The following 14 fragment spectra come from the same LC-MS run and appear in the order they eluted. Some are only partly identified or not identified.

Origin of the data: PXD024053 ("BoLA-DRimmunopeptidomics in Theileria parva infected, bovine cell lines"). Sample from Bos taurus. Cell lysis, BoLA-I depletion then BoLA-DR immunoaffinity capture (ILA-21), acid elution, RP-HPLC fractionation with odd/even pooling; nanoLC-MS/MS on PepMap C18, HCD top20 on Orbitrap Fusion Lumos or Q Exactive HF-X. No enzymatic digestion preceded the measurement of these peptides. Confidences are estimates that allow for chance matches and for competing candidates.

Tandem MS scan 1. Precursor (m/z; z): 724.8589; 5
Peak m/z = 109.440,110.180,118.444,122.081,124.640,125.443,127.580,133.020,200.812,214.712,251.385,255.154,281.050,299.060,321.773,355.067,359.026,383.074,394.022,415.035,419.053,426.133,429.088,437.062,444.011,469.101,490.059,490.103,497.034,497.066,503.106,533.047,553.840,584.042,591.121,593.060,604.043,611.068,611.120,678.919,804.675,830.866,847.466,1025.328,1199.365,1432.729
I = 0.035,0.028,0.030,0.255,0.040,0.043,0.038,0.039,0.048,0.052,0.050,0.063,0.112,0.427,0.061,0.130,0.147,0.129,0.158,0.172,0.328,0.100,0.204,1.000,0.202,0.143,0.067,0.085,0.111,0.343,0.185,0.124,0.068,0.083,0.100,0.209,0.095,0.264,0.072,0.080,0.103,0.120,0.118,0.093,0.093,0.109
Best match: unknown

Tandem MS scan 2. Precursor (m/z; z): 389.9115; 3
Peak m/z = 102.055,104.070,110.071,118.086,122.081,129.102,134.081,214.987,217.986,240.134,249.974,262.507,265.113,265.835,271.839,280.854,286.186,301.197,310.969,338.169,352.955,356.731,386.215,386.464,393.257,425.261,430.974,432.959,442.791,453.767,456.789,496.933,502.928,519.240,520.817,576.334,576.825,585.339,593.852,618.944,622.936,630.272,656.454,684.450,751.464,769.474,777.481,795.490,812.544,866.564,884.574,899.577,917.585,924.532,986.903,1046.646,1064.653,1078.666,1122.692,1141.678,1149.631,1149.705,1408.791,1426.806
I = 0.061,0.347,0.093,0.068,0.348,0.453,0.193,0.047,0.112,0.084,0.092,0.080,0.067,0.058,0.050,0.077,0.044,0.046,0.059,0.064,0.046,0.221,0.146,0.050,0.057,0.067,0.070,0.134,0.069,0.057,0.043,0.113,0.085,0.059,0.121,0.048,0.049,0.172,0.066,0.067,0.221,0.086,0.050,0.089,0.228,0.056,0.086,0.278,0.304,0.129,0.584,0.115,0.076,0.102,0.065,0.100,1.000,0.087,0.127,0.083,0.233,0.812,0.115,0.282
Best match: unidentified

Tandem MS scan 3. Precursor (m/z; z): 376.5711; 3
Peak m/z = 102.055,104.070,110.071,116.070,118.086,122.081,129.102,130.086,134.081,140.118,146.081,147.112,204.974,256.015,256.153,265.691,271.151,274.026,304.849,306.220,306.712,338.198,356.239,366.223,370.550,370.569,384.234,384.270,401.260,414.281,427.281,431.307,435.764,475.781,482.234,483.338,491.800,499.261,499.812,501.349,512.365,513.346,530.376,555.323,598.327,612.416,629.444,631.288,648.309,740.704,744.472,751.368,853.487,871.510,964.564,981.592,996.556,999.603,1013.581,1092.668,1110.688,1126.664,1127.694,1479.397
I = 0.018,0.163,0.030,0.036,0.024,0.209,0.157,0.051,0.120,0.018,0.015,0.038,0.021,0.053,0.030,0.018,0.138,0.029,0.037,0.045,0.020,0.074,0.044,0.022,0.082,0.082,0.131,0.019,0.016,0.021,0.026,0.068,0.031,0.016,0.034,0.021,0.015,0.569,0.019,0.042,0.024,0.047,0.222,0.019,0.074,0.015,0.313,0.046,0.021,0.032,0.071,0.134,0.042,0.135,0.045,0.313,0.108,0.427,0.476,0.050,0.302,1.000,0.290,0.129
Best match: RNLDVVRKK
Assignment confidence: very strong
Alternatives: -
Labelled peaks: 499.261 (b4), 981.592 (b8), 629.444 (y5), 1127.694 (precursor), 530.376 (y4), 129.102 (y1-H2O), 271.151 (b2), 384.234 (b3), 370.569 (precursor-H2O³⁺), 598.327 (b5), 744.472 (y6), 431.307 (y3), 130.086 (y1-NH3), 513.346 (y4-NH3), 964.564 (b8-NH3), 356.239 (a3), 147.112 (y1), 482.234 (b4-NH3), 512.365 (y4-H2O), 366.223 (b3-H2O), 483.338 (int VVRK), 414.281 (y3-NH3), 306.712 (y5-NH3²⁺), 384.270 (int VRK), 265.691 (y4²⁺), 612.416 (y5-NH3)

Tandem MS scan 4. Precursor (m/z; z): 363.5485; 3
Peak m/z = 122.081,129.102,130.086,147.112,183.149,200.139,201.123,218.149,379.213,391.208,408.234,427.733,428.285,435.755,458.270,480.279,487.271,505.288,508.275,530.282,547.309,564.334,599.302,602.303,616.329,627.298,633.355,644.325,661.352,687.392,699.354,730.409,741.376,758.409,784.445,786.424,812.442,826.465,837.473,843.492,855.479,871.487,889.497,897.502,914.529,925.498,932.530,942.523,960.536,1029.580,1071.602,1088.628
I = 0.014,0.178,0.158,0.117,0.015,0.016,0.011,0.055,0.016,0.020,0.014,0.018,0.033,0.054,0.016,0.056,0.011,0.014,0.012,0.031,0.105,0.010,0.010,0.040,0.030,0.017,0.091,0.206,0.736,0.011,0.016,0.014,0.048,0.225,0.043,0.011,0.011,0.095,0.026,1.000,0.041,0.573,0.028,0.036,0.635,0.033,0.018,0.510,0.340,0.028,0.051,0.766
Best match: RSFRNPLAK
Assignment confidence: very strong
Alternatives: -
Labelled peaks: 843.492 (a7), 1088.628 (precursor), 661.352 (b5), 914.529 (a8), 871.487 (b7), 942.523 (b8), 758.409 (b6), 644.325 (b5-NH3), 129.102 (y1-H2O), 130.086 (y1-NH3), 147.112 (y1), 547.309 (b4), 633.355 (a5), 218.149 (y2), 741.376 (b6-NH3), 428.285 (y4), 925.498 (b8-NH3), 530.282 (b4-NH3), 391.208 (b3), 427.733 (b7-NH3²⁺), 932.530 (y8), 200.139 (y2-H2O), 730.409 (a6), 201.123 (y2-NH3)

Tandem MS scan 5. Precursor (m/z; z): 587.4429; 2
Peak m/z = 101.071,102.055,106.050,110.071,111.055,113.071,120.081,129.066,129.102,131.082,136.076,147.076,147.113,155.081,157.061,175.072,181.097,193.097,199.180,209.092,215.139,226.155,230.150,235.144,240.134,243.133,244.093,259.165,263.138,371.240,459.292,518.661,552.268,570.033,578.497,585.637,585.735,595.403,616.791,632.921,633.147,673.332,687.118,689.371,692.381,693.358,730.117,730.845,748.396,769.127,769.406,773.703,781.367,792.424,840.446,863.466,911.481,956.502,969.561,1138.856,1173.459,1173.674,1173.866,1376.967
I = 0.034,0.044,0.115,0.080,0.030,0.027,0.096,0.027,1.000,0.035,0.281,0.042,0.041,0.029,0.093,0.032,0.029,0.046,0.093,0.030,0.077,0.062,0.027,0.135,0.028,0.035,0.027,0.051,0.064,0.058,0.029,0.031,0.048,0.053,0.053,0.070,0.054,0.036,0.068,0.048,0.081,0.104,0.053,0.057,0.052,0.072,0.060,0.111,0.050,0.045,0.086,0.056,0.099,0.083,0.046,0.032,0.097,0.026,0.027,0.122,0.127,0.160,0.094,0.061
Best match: unassigned

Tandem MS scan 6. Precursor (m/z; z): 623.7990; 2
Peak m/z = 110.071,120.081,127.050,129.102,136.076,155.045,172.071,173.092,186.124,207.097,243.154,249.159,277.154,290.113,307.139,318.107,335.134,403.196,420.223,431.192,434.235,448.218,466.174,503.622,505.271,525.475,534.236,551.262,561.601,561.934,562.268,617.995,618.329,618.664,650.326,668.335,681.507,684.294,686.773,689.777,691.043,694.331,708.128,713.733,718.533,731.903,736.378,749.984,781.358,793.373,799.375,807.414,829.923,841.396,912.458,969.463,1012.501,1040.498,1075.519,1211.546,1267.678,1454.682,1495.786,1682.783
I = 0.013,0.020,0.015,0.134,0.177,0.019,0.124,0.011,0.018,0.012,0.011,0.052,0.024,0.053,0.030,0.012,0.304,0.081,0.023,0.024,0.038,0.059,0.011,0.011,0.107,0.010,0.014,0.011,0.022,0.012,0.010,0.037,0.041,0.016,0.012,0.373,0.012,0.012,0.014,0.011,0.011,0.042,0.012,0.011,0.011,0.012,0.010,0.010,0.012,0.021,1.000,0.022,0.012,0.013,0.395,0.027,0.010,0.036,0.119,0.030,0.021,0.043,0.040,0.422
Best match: GNYIMYARATS
Assignment confidence: very strong
Alternatives: -
Labelled peaks: 799.375 (y7), 912.458 (y8), 668.335 (y6), 335.134 (b3), 136.076 (Imm-Y), 172.071 (b2), 1075.519 (y9), 505.271 (y5), 448.218 (b4), 249.159 (int YI-CO), 434.235 (y4), 1040.498 (b9), 307.139 (a3), 969.463 (b8), 277.154 (int YI), 431.192 (b4-NH3), 420.223 (a4), 155.045 (b2-NH3), 650.326 (y6-H2O), 207.097 (y2), 318.107 (b3-NH3), 781.358 (y7-H2O), 173.092 (int AT), 562.268 (b10-H2O²⁺), 1012.501 (a9)

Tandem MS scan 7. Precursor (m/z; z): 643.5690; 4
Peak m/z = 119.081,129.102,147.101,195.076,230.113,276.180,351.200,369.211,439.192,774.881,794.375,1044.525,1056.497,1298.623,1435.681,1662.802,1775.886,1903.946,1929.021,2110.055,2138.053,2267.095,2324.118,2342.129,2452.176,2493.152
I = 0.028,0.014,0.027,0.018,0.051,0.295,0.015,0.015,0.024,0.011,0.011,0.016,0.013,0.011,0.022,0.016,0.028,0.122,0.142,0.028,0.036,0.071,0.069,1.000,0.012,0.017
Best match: TQPGREEGTSLELEHLNLQPHEG
Assignment confidence: weak
Alternatives: -
Labelled peaks: 2342.129 (y21), 2324.118 (y21-H2O), 230.113 (b2), 439.192 (y4), 1044.525 (y9), 2452.176 (y22-H2O), 794.375 (y7)

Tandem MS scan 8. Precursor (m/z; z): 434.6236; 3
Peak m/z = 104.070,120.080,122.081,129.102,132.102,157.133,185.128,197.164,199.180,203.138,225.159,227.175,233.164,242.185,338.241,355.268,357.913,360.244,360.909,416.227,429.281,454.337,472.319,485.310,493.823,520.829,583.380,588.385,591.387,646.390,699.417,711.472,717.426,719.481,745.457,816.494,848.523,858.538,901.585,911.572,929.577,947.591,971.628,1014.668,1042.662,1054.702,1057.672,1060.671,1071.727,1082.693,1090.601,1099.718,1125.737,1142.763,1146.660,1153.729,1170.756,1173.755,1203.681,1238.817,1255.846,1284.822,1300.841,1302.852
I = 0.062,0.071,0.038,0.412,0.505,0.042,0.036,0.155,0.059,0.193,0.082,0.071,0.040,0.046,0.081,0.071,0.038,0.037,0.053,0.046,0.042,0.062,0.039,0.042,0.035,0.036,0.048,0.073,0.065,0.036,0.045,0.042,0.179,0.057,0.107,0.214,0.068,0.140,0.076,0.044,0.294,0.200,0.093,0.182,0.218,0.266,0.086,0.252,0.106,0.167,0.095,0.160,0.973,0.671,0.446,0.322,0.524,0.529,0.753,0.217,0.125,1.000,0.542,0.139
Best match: KLLVEKKFLAL
Assignment confidence: very strong
Alternatives: -
Labelled peaks: 1142.763 (a10), 1173.755 (y10), 1170.756 (b10), 132.102 (y1), 1153.729 (b10-NH3), 929.577 (y8-H2O), 1060.671 (y9), 1042.662 (y9-H2O), 947.591 (y8), 203.138 (y2), 1082.693 (b9-NH3), 1099.718 (b9), 1071.727 (a9), 225.159 (b2-NH3), 338.241 (b3-NH3), 120.080 (Imm-F), 355.268 (b3), 848.523 (y7), 591.387 (y5), 454.337 (b4), 719.481 (y6), 583.380 (b5), 242.185 (b2), 711.472 (b6), 485.310 (b8-NH3²⁺), 360.244 (y6²⁺), 185.128 (y2-H2O), 493.823 (b8²⁺)

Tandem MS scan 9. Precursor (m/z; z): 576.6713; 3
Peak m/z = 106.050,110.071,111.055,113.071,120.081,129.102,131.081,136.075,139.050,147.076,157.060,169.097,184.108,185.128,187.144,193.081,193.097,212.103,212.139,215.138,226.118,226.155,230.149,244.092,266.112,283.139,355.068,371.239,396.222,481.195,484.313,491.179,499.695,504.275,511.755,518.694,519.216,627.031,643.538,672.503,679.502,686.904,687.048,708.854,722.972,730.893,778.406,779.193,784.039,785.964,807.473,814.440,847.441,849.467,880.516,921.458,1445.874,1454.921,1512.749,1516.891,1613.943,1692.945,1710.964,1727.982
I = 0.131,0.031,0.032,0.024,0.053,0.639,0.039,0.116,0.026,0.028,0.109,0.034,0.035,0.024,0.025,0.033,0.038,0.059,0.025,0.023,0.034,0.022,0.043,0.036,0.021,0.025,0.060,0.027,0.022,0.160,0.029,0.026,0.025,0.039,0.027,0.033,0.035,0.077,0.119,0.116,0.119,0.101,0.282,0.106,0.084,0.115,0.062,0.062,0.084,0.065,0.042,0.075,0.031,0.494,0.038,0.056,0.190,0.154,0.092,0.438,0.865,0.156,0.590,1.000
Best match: NPALEKLLPHIRGNVG
Assignment confidence: weak
Alternatives: -
Labelled peaks: 1727.982 (precursor), 1613.943 (y15), 849.467 (y8), 1516.891 (y14), 212.103 (b2), 807.473 (y15²⁺), 184.108 (a2), 110.071 (Imm-H), 484.313 (int LEKL), 283.139 (b3), 396.222 (b4), 266.112 (b3-NH3)

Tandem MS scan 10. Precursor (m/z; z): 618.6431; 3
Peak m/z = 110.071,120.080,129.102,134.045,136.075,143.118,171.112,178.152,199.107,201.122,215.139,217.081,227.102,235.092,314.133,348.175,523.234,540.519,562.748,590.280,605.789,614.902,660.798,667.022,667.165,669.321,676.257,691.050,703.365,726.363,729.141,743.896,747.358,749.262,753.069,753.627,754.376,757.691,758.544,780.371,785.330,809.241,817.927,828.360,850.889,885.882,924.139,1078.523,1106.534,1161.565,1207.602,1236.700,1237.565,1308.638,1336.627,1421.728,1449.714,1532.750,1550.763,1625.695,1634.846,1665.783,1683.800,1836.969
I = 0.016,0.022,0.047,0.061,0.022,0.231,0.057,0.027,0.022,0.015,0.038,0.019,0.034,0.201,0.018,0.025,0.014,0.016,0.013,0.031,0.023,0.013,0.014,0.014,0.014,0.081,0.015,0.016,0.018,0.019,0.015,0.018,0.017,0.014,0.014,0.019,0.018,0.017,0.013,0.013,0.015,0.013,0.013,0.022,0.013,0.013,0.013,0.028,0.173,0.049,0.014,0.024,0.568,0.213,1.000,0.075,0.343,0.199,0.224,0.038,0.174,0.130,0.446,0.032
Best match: no reliable match

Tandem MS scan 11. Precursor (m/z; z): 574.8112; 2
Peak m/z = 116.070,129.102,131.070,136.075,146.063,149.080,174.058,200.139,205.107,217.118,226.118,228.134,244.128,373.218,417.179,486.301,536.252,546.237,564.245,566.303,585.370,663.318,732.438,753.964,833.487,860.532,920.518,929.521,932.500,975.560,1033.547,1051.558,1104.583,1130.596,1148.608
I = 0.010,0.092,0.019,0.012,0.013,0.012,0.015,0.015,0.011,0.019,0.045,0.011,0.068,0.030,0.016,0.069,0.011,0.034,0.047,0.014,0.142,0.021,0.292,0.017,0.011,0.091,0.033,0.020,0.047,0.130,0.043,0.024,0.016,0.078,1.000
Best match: [+42.0106]-MDKFVIRTP
Assignment confidence: very strong
Alternatives: -
Labelled peaks: 1148.608 (precursor), 732.438 (y6), 585.370 (y5), 975.560 (y8), 860.532 (y7), 486.301 (y4), 244.128 (int DK), 564.245 (b4), 932.500 (b7), 1033.547 (b8), 546.237 (b4-H2O), 373.218 (y3), 663.318 (b5), 217.118 (y2), 417.179 (b3), 174.058 (b1), 146.063 (a1), 536.252 (a4), 116.070 (y1)

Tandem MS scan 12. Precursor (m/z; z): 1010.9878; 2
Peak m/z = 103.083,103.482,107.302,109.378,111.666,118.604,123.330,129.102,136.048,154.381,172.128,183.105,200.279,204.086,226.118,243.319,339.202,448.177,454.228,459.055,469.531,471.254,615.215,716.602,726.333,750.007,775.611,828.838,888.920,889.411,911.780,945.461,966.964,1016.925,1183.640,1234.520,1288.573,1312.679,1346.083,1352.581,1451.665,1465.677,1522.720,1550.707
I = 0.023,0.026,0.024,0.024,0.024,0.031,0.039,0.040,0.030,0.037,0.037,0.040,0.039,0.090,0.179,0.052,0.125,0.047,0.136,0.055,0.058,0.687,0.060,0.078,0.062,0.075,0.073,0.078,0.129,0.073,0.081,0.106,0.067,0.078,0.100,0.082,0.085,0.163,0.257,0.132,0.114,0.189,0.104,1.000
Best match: TPMDTYETLNREVPQLN
Assignment confidence: strong
Alternatives: -
Labelled peaks: 1550.707 (b13), 471.254 (y4), 226.118 (int PQ), 1312.679 (y11), 454.228 (y4-NH3), 339.202 (int PQL), 1522.720 (a13), 1183.640 (y10), 726.333 (b12²⁺)

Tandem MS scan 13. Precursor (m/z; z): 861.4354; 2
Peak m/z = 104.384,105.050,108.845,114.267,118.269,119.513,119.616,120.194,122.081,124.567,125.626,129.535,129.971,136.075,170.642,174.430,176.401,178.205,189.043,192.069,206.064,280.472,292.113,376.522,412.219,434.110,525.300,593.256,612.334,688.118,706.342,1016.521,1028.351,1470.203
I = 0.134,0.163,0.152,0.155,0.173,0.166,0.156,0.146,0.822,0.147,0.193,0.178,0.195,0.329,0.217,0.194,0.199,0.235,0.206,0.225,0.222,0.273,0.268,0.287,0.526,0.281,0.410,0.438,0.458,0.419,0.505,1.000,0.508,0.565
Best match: unassigned

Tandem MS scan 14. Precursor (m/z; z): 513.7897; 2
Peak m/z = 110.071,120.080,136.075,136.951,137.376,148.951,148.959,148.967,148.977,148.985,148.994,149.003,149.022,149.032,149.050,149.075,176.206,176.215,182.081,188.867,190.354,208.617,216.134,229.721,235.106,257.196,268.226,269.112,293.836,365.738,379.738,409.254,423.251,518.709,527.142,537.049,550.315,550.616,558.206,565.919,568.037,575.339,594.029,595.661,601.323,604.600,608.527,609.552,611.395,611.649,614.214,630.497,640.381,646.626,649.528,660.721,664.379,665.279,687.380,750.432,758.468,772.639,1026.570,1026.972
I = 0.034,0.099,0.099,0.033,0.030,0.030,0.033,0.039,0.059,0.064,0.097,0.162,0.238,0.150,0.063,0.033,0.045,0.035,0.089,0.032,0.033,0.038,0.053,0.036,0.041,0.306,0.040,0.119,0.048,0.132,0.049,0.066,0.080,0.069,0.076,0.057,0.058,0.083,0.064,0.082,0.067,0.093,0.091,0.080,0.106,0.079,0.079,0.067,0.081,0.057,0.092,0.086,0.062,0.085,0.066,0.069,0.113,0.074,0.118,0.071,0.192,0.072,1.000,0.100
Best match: unidentified